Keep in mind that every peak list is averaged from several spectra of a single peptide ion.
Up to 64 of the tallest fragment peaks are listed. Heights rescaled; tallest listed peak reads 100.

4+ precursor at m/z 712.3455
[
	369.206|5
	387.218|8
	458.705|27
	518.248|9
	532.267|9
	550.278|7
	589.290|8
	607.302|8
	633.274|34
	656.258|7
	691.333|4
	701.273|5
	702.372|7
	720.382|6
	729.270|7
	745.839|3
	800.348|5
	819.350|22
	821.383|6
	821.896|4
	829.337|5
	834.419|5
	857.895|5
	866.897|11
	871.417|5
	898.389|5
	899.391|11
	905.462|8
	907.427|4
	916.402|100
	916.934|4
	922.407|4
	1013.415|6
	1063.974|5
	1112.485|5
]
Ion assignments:
518.248: y(5)+
633.274: y(6)+ +N[+0.9840]
819.350: y(7)+ +W
916.402: y(8)+ +P
458.705: y(8)++
1063.974: y(19)++
387.218: b(4)+
550.278: b(5)+ +Y
607.302: b(6)+ +G
720.382: b(7)+ +I
834.419: b(8)+ +N
905.462: b(9)+ +A
866.897: b(16)++
898.389: y(8)-H2O+
369.206: b(4)-H2O+
532.267: b(5)-H2O+
589.290: b(6)-H2O+
702.372: b(7)-H2O+
857.895: b(16)-H2O++
907.427: b(17)-H2O++
656.258: internal PWN[+0.9840]GAE
Sequence: TLATYGINAVC[+57.0215]THLGC[+57.0215]VVPWN[+0.9840]GAENK
Probability: 0.85
Also possible: something else, probability 0.15
Explained intensity: 80%; Cleavages seen: 11 of 25; Order not fixed by the main ion series: T1-T4, V10-C16, G22-K26

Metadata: Species: Zea mays. Frag. method: CID.